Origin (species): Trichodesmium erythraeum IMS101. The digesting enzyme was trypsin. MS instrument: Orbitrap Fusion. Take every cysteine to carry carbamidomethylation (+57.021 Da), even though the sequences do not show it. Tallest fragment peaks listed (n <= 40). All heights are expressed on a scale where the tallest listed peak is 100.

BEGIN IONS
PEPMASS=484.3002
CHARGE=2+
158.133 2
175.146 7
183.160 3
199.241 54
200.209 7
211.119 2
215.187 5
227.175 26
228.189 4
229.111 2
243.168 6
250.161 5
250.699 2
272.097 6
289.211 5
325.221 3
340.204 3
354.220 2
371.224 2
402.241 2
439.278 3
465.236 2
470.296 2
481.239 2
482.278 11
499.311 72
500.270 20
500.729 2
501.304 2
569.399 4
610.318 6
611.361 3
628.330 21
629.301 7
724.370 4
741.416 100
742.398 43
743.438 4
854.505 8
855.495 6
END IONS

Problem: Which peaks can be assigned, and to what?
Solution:
402.241: y3
499.311: y4
250.161: y4(2+)
628.330: y5
741.416: y6
371.224: y6(2+)
854.505: y7
227.175: b2
482.278: y4-NH3
610.318: y5-H2O
724.370: y6-NH3
855.495: y7 M+1

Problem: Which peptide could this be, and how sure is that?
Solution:
  LILEPINR 99%